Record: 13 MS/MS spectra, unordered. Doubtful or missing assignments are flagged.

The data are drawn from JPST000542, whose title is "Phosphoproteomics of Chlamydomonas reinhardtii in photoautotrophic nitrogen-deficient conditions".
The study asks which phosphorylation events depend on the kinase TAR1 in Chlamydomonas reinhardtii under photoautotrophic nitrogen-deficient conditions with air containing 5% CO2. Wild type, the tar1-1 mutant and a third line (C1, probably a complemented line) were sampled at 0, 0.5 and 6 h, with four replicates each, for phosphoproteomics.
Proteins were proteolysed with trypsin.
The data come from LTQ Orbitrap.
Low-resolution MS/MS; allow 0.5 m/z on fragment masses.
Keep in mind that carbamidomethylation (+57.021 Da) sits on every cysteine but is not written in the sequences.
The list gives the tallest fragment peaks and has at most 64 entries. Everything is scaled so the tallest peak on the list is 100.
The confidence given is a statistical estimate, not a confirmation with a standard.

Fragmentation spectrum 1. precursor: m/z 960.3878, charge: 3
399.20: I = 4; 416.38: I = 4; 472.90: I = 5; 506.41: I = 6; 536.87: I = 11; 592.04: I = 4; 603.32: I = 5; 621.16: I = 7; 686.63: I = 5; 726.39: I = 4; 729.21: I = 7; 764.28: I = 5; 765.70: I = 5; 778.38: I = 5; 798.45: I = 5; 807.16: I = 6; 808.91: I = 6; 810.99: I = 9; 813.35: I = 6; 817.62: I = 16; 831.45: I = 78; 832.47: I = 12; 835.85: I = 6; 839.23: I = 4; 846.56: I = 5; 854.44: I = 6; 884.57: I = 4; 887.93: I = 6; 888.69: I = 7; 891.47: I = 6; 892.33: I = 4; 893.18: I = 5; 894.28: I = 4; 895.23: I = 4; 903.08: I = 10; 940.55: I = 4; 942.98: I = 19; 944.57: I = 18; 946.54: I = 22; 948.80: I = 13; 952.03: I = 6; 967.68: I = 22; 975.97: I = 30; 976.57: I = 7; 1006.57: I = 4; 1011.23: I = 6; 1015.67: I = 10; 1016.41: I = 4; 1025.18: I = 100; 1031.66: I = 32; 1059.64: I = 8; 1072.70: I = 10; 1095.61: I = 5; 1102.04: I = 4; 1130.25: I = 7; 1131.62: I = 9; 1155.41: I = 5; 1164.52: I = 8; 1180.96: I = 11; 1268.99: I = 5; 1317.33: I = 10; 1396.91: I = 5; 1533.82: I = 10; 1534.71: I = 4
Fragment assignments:
y7: 831.45
y7 2+: 416.38
y8 +L: 944.57
y8 2+: 472.90
y9 +Q: 1072.70
y9 2+: 536.87
y14 2+: 807.16
y17 2+ +S[+79.9663]PG: 967.68
y19 2+ +GA: 1031.66
b11: 946.54
b21 2+: 1025.18
y5-H2O: 603.32
y24-H2O 2+: 1317.33
b21-H3PO4 2+: 975.97
b24-H3PO4 2+: 1131.62
y7 iso1: 832.47
Potential peptides:
- GGGGDDDDEGAS[+79.9663]PGPENAEQLPLTDETR	0.90
Precursor error: +0.1 ppm
Share of listed intensity explained: 55%
Bond coverage: 6 of 27
Observed mass: 2878.142 Da
Order not fixed by the main ion series: G1-E9, G10-A11, S12-G14, P15-E19, P22-R28

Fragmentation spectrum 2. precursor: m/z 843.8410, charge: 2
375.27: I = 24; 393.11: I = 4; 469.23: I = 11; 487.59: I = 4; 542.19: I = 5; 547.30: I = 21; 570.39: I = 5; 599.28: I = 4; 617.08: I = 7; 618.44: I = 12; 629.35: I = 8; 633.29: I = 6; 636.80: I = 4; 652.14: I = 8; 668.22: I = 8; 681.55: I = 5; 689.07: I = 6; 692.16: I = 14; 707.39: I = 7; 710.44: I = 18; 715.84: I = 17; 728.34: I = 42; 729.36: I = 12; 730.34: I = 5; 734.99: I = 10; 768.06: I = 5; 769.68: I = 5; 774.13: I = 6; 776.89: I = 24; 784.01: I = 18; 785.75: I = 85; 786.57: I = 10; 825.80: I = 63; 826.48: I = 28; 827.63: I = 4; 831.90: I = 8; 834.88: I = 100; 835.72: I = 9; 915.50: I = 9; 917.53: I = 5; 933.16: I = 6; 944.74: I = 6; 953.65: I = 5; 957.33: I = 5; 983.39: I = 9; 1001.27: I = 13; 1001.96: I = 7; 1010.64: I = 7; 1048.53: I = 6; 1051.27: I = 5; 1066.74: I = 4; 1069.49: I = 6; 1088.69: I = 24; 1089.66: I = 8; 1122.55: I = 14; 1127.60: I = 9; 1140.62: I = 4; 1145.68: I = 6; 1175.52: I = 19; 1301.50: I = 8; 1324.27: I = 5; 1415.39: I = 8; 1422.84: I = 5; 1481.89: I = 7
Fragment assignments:
y3 +AER: 375.27
y5 +GD: 547.30
y6 +A: 618.44
y10: 1001.27
y11 +S: 1088.69
y12 +S: 1175.52
b5: 599.28
b10: 1069.49
b11 +A: 1140.62
y7-H2O: 728.34
y10-H2O: 983.39
y14-H3PO4 2+: 715.84
b6-H2O: 668.22
b11-H2O: 1122.55
y8-NH3 or b8-H2O: 826.48
prec-H2O 2+: 834.88
y7-H2O iso1: 729.36
y11 iso1: 1089.66
Potential peptides:
- ASWS[+79.9663]SSGTPQAGDAER	0.65
- AS[+79.9663]WSSSGTPQAGDAER	0.30
Positional isomers that this scan does not fully resolve.
Observed mass: 1685.667 Da

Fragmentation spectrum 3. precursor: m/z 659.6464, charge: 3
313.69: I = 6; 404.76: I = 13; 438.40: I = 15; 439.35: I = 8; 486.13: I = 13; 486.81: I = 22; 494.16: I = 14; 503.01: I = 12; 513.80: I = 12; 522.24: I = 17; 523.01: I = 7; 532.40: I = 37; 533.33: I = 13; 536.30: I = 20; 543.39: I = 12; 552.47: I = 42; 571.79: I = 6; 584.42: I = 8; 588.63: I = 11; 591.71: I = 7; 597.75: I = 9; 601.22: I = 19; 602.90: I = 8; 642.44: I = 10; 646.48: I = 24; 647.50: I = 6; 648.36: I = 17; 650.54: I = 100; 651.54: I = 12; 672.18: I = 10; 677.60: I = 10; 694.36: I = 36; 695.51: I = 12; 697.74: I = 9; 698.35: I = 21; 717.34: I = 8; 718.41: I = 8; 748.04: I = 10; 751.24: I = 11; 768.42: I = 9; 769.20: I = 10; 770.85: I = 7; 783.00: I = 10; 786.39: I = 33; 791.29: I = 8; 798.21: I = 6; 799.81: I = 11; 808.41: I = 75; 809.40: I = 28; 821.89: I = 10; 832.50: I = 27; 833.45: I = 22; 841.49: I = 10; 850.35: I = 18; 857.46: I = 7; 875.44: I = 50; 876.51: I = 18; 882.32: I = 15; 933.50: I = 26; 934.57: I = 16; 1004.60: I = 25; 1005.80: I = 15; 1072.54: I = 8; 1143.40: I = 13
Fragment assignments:
y6: 694.36
y7 +N: 808.41
y7 2+: 404.76
y9 +PV: 1004.60
y9 2+: 503.01
y13 2+: 770.85
y14 2+ +G: 799.81
y15 2+ +T: 850.35
b11 2+: 642.44
b14 2+ +PAL: 783.00
y7-NH3: 791.29
b8-H3PO4: 875.44
b8-H3PO4 2+: 438.40
b9-H3PO4 2+: 486.81
b13-H3PO4 2+: 677.60
b13-H2O 2+: 717.34
y6 iso1: 695.51
y7 iso1: 809.40
b8-H3PO4 iso1: 876.51
Potential peptides:
- T[+79.9663]PTGQFFNPVNPALHEK	0.90
Precursor error: -1.0 ppm
Share of listed intensity explained: 35%
Bond coverage: 7 of 16
Observed mass: 1975.917 Da
Order not fixed by the main ion series: T1-P2, Q5-N8, P9-V10, P12-L14, H15-K17

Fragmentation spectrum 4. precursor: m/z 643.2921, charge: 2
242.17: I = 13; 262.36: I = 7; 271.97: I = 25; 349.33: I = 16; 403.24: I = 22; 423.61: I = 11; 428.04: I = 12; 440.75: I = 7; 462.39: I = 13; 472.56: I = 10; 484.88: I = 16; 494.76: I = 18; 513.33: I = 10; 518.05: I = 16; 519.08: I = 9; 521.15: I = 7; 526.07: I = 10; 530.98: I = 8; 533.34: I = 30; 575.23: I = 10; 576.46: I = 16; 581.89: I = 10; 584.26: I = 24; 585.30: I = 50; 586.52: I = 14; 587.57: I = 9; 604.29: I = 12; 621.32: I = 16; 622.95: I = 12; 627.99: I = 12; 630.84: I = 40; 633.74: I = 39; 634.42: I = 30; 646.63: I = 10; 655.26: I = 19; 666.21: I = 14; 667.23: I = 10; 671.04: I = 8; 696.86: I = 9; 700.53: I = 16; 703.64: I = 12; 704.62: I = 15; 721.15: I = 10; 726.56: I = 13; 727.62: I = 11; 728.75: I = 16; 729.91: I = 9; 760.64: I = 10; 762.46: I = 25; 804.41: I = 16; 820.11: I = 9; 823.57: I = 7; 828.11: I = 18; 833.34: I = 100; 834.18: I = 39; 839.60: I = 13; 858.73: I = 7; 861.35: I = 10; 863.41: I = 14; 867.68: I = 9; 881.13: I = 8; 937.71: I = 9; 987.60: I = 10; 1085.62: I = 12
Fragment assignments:
y2 +SR: 262.36
y3 +S: 349.33
y4 +L: 462.39
y5 +A: 533.34
y6 +A: 604.29
y9 +TGV: 861.35
y11 +GS[+79.9663]: 1085.62
b5: 526.07
y11-H3PO4: 987.60
b5-H3PO4: 428.04
b7-H3PO4: 584.26
b8-H3PO4: 655.26
prec-H2O 2+: 634.42
Potential peptides:
- AEGS[+79.9663]TGVAALSSR	0.90
- AEGST[+79.9663]GVAALSSR	0.10
Positional isomers that this scan does not fully resolve.
Precursor error: -1.1 ppm
Share of listed intensity explained: 20%
Bond coverage: 8 of 12
Observed mass: 1284.570 Da
Order not fixed by the main ion series: A1-E2, G3-S4, G6-V7, S12-R13

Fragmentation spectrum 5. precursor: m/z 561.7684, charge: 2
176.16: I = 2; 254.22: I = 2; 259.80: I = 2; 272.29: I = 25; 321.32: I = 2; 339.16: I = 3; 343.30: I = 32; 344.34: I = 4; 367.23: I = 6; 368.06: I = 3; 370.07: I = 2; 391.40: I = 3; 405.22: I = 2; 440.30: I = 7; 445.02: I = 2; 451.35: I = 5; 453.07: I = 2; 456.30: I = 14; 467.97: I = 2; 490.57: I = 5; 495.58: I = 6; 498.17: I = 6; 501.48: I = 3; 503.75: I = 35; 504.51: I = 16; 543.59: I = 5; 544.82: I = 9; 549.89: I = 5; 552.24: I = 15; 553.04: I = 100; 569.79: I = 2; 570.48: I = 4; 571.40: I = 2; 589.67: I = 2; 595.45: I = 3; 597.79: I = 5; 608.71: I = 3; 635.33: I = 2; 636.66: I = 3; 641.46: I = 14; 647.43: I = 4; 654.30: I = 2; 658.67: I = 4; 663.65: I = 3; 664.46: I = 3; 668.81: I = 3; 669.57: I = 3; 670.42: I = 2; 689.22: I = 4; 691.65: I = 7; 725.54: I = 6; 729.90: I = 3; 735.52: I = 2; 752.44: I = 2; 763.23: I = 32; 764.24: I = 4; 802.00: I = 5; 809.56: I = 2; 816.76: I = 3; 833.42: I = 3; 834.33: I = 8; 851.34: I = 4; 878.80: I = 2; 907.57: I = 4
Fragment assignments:
y2 +PR: 272.29
y3 +A: 343.30
y4 +L: 456.30
y5 +N: 570.48
y6 +A: 641.46
y8 +S[+79.9663]V: 907.57
y2-H2O: 254.22
y8-H3PO4: 809.56
b8-H2O: 833.42
b8-NH3: 834.33
a7: 752.44
prec-H2O 2+: 553.04
Potential peptides:
- QSS[+79.9663]VANLAPR	0.95
Precursor error: -0.7 ppm
Share of listed intensity explained: 44%
Bond coverage: 6 of 9
Observed mass: 1121.522 Da
Order not fixed by the main ion series: Q1-S2, S3-V4, P9-R10

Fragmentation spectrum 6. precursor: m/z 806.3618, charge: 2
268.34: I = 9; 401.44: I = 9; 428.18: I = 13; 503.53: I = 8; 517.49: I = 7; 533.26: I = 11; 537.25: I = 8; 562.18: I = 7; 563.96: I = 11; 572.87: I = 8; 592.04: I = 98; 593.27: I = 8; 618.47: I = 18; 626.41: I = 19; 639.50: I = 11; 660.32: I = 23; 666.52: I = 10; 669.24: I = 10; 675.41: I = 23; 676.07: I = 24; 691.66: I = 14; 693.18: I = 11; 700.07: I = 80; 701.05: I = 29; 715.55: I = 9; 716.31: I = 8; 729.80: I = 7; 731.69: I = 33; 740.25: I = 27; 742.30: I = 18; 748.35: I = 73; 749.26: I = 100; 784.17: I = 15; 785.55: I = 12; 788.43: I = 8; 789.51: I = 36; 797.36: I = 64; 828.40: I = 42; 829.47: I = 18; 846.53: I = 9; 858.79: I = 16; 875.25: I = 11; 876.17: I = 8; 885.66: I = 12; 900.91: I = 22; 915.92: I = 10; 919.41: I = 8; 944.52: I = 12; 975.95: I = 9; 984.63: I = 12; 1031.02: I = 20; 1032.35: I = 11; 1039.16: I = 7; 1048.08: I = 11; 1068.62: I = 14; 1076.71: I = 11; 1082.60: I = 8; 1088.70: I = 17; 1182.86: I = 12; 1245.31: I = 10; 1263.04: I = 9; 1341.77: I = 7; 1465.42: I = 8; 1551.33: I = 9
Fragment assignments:
y8: 731.69
y9 +P: 828.40
y10 +R: 984.63
y12 +PT: 1182.86
y12 2+: 592.04
y13 2+ +S[+79.9663]: 675.41
y14 2+ +F: 749.26
b6: 784.17
b9 +PGT: 1039.16
b14: 1465.42
y11-NH3: 1068.62
y13-H3PO4 2+: 626.41
y14-H3PO4 2+: 700.07
prec-H2O 2+: 797.36
y9 iso1: 829.47
Potential peptides:
- DFS[+79.9663]PTRPGTNGPSAK	0.98
Precursor error: +0.0 ppm
Share of listed intensity explained: 45%
Bond coverage: 8 of 14
Observed mass: 1610.709 Da
Order not fixed by the main ion series: P4-T5, G8-T9, N10-A14

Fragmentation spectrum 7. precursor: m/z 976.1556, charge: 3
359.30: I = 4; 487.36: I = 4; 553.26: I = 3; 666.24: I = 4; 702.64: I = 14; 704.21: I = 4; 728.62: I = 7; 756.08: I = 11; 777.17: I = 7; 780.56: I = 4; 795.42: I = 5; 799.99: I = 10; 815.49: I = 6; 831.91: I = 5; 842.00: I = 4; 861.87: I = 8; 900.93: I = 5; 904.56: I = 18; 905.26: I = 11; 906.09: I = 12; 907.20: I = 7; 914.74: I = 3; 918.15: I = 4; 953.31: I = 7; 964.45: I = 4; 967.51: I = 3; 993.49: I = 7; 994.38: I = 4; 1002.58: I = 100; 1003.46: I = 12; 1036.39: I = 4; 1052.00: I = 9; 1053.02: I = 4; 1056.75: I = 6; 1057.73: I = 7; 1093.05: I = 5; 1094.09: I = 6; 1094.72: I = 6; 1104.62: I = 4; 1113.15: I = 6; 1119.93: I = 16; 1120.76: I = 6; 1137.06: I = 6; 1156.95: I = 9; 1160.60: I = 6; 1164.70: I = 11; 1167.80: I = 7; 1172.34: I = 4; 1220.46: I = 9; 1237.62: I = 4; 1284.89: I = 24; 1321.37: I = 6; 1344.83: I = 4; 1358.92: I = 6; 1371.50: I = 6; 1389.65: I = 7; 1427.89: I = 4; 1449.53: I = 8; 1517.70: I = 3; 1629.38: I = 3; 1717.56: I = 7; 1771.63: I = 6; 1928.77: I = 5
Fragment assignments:
y3 +PSR: 359.30
y4 +Q: 487.36
y7 +LSQ: 815.49
y16 2+: 904.56
y18 2+ +PV: 1002.58
y19 2+ +V: 1052.00
b17: 1771.63
b20 2+ +LQV: 1056.75
b21 2+ +L: 1113.15
b23 2+ +SQ: 1220.46
b24 2+ +Q: 1284.89
y12-H2O: 1389.65
y17-H3PO4 2+: 905.26
b16-H2O 2+: 842.00
b14 2+ or y6: 702.64
b22 2+ or y21-H2O 2+: 1156.95
Potential peptides:
- ALEQGPDLVPVPTSDT[+79.9663]ALQVLSQQPSR	0.45
- ALEQGPDLVPVPTS[+79.9663]DTALQVLSQQPSR	0.35
- ALEQGPDLVPVPT[+79.9663]SDTALQVLSQQPSR	0.15
Positional isomers that this scan does not fully resolve.
Observed mass: 2925.445 Da

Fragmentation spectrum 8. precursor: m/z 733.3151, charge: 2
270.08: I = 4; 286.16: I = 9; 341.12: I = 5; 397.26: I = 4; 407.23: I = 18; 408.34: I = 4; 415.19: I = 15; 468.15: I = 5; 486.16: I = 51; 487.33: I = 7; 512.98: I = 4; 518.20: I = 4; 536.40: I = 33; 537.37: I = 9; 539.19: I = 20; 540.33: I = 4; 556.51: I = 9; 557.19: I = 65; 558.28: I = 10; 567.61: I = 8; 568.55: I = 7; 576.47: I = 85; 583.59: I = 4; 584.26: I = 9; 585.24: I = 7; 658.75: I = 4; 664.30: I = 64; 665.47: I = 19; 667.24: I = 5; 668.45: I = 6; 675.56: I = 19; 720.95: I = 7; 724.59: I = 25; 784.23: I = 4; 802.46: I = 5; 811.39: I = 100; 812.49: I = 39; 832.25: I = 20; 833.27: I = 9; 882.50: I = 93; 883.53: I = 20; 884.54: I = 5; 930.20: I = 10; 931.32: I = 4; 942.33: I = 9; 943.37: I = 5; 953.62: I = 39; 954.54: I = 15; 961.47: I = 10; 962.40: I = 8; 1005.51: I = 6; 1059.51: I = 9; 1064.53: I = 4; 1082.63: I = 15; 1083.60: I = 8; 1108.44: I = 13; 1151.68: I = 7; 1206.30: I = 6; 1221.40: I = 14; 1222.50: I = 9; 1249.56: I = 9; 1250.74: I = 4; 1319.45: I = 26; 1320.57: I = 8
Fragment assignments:
y3 +FLK: 407.23
y4 +E: 536.40
y5 +Q: 664.30
y6 +F: 811.39
y7 +A: 882.50
y8 +A: 953.62
y9 +E: 1082.63
y10 +S[+79.9663]: 1249.56
b4: 512.98
b5 +A: 584.26
b7 +AF: 802.46
b8 +Q: 930.20
b9 +E: 1059.51
b10 +F: 1206.30
b11 +L: 1319.45
y4-H2O: 518.20
y9-H2O: 1064.53
y10-H3PO4: 1151.68
y10-H3PO4 2+: 576.47
b3-H3PO4: 286.16
b4-H3PO4: 415.19
b5-H3PO4: 486.16
b6-H3PO4: 557.19
b7-H2O: 784.23
b8-H3PO4: 832.25
b9-H3PO4: 961.47
b10-H3PO4: 1108.44
b11-H3PO4: 1221.40
prec-H2O 2+: 724.59
y3 iso1: 408.34
b5-H3PO4 iso1: 487.33
y4 iso1: 537.37
b6-H3PO4 iso1: 558.28
y5 iso1: 665.47
y6 iso1: 812.49
b8-H3PO4 iso1: 833.27
y7 iso1: 883.53
b8 iso1: 931.32
y8 iso1: 954.54
y9 iso1: 1083.60
b11-H3PO4 iso1: 1222.50
y10 iso1: 1250.74
b11 iso1: 1320.57
Potential peptides:
- TDS[+79.9663]EAAFQEFLK	0.65
- T[+79.9663]DSEAAFQEFLK	0.35
Positional isomers that this scan does not fully resolve.
Observed mass: 1464.616 Da

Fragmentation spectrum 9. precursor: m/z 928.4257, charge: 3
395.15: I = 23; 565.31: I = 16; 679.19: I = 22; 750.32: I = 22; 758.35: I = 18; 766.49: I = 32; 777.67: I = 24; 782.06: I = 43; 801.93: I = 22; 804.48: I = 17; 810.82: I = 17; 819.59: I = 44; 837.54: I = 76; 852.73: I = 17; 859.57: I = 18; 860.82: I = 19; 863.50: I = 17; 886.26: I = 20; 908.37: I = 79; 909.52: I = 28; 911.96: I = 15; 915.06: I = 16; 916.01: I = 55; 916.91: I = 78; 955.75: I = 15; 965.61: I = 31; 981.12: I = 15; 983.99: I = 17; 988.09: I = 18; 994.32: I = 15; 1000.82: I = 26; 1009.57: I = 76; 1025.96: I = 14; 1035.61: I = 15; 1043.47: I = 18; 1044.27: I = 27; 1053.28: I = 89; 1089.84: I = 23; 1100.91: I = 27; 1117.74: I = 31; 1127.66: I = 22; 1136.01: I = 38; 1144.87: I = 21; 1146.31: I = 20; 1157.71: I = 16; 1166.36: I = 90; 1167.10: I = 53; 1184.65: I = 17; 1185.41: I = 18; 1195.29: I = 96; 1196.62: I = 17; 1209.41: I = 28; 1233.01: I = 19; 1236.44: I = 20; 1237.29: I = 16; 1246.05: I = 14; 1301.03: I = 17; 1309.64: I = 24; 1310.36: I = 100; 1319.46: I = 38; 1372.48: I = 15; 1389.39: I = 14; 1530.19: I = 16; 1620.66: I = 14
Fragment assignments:
y3 +TFK: 395.15
y5 +LG: 565.31
y7 +SN: 766.49
y8 +A: 837.54
y9 +A: 908.37
y18 2+: 819.59
y21 2+ +GAG: 911.96
b8: 679.19
b22 2+: 859.57
b26 2+: 1009.57
b29 2+ +SNL: 1166.36
b30 2+ +G: 1195.29
b32 2+ +TF: 1319.46
y26-H2O 2+: 1127.66
y28-H3PO4 2+: 1144.87
y28-H2O 2+: 1184.65
b12-H3PO4: 863.50
b29-H3PO4 2+: 1117.74
b29-H2O 2+: 1157.71
b31-H3PO4 2+: 1196.62
b32-H2O 2+: 1310.36
b9-H2O or b20-H2O 2+: 758.35
y25-H2O 2+ or b27-H2O 2+: 1044.27
y25 2+ or b27 2+: 1053.28
b30-H3PO4 2+ or b15: 1146.31
y9 iso1: 909.52
Potential peptides:
- GGPSVGGS[+79.9663]PGAGGAGGGESGLASAAASNLGTFK	0.65
- GGPS[+79.9663]VGGSPGAGGAGGGESGLASAAASNLGTFK	0.25
Positional isomers that this scan does not fully resolve.
Observed mass: 2782.255 Da

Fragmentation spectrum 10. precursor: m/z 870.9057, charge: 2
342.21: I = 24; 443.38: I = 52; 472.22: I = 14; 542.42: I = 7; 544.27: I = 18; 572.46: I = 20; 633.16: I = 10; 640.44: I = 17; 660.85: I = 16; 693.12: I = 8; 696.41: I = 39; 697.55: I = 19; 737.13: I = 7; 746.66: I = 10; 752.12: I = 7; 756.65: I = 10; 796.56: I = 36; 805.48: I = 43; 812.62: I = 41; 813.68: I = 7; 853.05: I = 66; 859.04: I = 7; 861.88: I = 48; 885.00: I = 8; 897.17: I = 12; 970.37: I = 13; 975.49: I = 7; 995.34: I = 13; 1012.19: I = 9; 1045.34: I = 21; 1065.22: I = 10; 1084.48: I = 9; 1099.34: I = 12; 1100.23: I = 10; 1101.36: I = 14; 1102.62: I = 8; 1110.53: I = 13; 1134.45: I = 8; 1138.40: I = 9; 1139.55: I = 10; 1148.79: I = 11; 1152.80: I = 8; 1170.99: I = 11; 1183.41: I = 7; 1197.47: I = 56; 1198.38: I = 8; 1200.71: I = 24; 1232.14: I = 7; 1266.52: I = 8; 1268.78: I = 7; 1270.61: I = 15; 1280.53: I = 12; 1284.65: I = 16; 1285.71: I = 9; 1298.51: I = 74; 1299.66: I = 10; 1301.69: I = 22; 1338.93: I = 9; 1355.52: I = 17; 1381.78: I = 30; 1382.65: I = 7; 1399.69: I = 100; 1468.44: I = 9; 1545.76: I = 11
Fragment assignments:
y3 +PLL: 342.21
y4 +T: 443.38
y5 +T: 544.27
y12: 1284.65
y13 +A: 1355.52
b11: 1084.48
b12 +L: 1197.47
b13 +T: 1298.51
b14 +T: 1399.69
y12-H2O: 1266.52
b13-H3PO4: 1200.71
b13-H2O: 1280.53
b14-H3PO4: 1301.69
prec-H2O 2+: 861.88
b12 iso1: 1198.38
y12 iso1: 1285.71
b13 iso1: 1299.66
Potential peptides:
- NVTAAS[+79.9663]GSNSDLTTPLL	0.80
- NVTAASGS[+79.9663]NSDLTTPLL	0.05
Positional isomers that this scan does not fully resolve.
Observed mass: 1739.797 Da

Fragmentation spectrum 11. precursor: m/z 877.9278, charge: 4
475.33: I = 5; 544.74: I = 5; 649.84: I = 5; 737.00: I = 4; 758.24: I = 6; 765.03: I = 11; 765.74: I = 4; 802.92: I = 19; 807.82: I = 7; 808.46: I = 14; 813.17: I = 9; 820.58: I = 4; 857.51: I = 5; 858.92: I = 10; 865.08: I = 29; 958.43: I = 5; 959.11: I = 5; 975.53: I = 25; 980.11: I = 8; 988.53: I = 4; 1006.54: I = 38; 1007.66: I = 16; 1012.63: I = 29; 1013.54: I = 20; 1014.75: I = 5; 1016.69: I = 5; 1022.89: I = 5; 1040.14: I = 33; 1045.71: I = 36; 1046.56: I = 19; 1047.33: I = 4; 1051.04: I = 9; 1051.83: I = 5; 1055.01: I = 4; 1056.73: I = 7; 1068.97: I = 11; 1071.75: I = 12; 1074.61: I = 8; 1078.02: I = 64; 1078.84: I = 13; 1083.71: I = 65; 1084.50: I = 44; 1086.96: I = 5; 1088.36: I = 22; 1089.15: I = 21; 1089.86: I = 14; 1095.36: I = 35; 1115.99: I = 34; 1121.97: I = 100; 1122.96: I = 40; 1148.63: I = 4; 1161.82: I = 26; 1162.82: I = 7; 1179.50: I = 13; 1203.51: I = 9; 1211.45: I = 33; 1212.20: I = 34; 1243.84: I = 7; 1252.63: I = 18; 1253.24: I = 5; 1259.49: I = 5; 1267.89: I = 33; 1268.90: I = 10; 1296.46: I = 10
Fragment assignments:
y4: 475.33
y8: 975.53
y9 +I: 1088.36
y9 2+: 544.74
y21 2+: 1203.51
y21 3+: 802.92
b9: 1006.54
b16 2+: 857.51
b21 2+: 1161.82
b22 2+ +V: 1211.45
b23 2+ +I: 1267.89
b24 2+ +G: 1296.46
b29 3+: 1083.71
y8-NH3: 958.43
b9-H2O: 988.53
b29-H3PO4 3+: 1051.04
b9 iso1: 1007.66
Potential peptides:
- LITVDDHVIPGSAM[+15.9949]TFNHPLFVIGS[+79.9663]M[+15.9949]ETLNK	0.70
- LITVDDHVIPGSAM[+15.9949]TFNHPLFVIGSM[+15.9949]ET[+79.9663]LNK	0.15
Positional isomers that this scan does not fully resolve.
Observed mass: 3507.682 Da

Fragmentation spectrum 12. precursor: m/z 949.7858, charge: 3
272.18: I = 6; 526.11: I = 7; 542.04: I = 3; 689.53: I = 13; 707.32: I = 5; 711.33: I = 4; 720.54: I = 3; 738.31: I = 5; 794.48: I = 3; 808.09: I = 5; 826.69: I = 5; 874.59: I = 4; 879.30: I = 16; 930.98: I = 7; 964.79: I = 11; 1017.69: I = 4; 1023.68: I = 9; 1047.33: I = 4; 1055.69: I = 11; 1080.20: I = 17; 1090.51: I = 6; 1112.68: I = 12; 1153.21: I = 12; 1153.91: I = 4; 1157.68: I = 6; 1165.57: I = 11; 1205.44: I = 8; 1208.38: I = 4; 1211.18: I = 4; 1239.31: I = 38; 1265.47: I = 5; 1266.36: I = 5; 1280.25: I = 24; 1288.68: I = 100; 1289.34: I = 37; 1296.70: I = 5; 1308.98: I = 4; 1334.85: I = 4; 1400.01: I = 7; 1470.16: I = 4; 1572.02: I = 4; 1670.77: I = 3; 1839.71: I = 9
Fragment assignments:
y2 +PR: 272.18
y6: 689.53
y13 2+: 707.32
y20 2+: 1055.69
y21 2+ +N: 1112.68
b6: 738.31
b10: 1090.51
b11 +D: 1205.44
b19 2+: 1023.68
b20 2+ +L: 1080.20
b23 2+ +FNG: 1239.31
b24 2+ +V: 1288.68
b5-H3PO4: 526.11
b9-H3PO4 or y16 2+: 879.30
y22-H2O 2+ or b21 2+: 1153.21
Potential peptides:
- VS[+79.9663]EEVNPAALDETPEEIAALFNGVPR	0.90
Precursor error: -0.7 ppm
Share of listed intensity explained: 58%
Bond coverage: 9 of 25
Observed mass: 2846.336 Da
Order not fixed by the main ion series: V1-V5, P7-L10, E12-T13, P14-A19, F21-G23, P25-R26

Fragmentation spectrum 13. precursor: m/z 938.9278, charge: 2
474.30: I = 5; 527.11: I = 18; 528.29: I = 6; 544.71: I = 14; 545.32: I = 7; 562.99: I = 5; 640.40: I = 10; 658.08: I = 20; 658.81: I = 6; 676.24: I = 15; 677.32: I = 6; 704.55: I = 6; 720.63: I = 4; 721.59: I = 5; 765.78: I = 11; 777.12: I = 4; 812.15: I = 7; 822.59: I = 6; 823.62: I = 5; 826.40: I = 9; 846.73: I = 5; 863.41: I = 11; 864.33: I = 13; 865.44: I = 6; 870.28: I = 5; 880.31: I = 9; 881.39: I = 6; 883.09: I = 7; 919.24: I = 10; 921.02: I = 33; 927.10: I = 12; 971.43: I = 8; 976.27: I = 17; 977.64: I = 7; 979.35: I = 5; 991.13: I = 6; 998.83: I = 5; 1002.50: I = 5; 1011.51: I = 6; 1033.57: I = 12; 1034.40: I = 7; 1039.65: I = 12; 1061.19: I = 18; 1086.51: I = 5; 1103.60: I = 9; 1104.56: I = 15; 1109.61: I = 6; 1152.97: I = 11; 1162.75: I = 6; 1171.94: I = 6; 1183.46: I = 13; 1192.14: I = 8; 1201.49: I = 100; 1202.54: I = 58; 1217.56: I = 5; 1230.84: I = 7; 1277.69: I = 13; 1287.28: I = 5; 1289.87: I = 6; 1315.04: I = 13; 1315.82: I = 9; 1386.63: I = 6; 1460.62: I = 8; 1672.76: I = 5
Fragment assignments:
y7: 863.41
y8 +L: 976.27
y9 +G: 1033.57
y10 +A: 1104.56
y11 +P: 1201.49
y12 2+ +L: 658.08
y15 2+ +GSA: 765.78
b7: 676.24
y10-H2O: 1086.51
y11-H3PO4: 1103.60
y11-H2O: 1183.46
b5-H2O: 474.30
b6-H2O: 545.32
b9-H2O: 826.40
b7 iso1: 677.32
y9 iso1: 1034.40
y11 iso1: 1202.54
Potential peptides:
- EAFGSALPAGLSADS[+79.9663]FTR	0.45
- EAFGSALPAGLS[+79.9663]ADSFTR	0.20
- EAFGSALPAGLSADSFT[+79.9663]R	0.20
Positional isomers that this scan does not fully resolve.
Observed mass: 1875.841 Da